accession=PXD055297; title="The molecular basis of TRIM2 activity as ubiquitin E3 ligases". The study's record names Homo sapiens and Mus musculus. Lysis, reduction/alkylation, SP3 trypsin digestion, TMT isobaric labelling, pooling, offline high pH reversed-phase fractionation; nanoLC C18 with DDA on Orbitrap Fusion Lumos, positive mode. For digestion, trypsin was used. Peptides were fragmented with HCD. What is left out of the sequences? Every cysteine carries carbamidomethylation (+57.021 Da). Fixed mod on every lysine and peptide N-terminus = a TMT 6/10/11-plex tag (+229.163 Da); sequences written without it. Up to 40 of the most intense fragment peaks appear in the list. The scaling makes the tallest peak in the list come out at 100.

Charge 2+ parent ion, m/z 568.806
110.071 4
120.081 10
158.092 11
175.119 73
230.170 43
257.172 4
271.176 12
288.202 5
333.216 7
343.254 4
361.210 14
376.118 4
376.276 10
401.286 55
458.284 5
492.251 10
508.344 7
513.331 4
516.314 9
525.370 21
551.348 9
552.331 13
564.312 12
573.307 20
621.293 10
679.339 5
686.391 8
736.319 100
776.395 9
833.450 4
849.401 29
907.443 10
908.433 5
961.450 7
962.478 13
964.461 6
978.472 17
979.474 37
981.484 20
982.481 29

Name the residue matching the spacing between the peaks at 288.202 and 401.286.
The gap comes to 113.084. The residue that fits is leucine or isoleucine (L/I), residue mass 113.084.

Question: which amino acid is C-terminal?
R (arginine).

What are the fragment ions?
y1: 175.12
y2: 288.20
y3: 401.29
y4: 516.31
y6: 776.40
b1: 361.21
b2: 492.25
b3: 621.29
b4: 736.32
b5: 849.40
b6: 962.48
y1-17: 158.09
y2-17: 271.18
a1: 333.22
int MED: 376.12
whole tag: 230.17

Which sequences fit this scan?
MMEDILR (confidence 99%)

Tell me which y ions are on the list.
y1, y2, y3, y4 and y6.